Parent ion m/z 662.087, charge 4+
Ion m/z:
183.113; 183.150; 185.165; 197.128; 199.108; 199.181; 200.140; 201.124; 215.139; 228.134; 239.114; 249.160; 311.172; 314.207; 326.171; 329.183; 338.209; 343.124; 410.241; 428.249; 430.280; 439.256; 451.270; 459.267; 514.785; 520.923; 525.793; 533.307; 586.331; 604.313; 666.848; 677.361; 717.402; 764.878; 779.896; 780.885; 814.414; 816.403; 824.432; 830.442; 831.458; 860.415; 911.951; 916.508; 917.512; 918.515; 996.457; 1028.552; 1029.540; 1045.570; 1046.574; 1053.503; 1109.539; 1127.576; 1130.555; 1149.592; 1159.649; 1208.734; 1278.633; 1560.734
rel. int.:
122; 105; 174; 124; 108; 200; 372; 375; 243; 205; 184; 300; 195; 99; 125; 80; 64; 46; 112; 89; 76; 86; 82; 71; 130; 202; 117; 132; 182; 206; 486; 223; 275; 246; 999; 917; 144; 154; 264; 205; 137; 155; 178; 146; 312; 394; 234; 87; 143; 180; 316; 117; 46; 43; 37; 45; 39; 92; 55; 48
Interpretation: NLTVILSDASAPGEGEHKIM[Oxidation]DYIR, very likely, 90%
Theoretical neutral mass: 2644.3167 Da | Explained intensity: 25% | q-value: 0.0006 | Protein: 5'-3' exoribonuclease 2 (Xrn2, Q9DBR1) | Location: 190-213 | Taxon: Mus musculus | Residues the ladder does not order: N1-L2, S7-S10, P12-D21, Y22-R24
Assigned peaks:
a2 200.14
b2 228.13
b3-H2O 311.17
int LTV 314.21
b3 329.18
b4-H2O 410.24
b4 428.25
y3 451.27
y13³⁺ 520.92
y13²⁺ 780.89
y14²⁺ 816.40
y18²⁺ 996.46
y20²⁺ 1109.54
y13 1560.73

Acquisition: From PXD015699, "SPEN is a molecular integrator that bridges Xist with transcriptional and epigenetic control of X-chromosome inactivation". This one is from Mus musculus. Experimental condition: material: nuclear extract; extract: GFP-trap immunoprecipitate. The protease used was trypsin. These are HCD spectra acquired on Q Exactive HF-X.